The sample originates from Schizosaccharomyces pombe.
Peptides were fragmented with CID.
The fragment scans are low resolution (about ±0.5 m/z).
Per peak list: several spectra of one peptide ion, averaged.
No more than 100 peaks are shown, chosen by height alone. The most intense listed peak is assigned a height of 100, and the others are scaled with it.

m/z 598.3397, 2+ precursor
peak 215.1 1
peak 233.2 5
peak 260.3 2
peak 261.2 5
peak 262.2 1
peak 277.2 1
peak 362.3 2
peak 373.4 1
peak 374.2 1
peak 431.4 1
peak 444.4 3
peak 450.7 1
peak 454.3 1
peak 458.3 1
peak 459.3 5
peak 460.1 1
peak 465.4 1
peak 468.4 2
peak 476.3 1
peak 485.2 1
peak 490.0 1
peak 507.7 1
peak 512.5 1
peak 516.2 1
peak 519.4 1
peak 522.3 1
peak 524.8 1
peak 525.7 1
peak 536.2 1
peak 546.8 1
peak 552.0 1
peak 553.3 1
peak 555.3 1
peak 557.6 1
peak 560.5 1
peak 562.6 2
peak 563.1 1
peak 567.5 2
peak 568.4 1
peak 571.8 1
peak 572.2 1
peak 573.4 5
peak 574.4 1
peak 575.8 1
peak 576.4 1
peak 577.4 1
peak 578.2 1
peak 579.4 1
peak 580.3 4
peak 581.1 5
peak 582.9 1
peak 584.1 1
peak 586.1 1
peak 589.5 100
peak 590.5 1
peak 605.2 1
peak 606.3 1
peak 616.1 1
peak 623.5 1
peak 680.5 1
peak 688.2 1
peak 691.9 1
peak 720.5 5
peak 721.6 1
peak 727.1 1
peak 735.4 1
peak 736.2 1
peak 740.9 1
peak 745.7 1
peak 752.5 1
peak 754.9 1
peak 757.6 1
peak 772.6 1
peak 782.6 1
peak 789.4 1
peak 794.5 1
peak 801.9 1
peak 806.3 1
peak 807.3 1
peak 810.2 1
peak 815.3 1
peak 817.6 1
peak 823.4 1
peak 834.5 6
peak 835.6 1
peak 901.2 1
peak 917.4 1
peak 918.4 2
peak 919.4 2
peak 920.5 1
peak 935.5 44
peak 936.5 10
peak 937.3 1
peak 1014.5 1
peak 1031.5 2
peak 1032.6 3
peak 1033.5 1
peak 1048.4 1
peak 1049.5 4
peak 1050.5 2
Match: FLTNFEALIK
Conf.: secure
Also possible: none
Intensity explained: 71% | Species: Schizosaccharomyces pombe
Matched peaks:
parent-H2O^2 589.5
y8 935.5
y7 834.5
y6 720.5
a2 233.2
b2 261.2
y5 573.4
b4-NH3 459.3
b9 1049.5
b9-NH3 1032.6
y4 444.4
b9-H2O 1031.5
b9 13C 1050.5
y7 13C 835.6
y6 13C 721.6
y5 13C 574.4
b4-NH3 13C 460.1
b9-NH3 13C 1033.5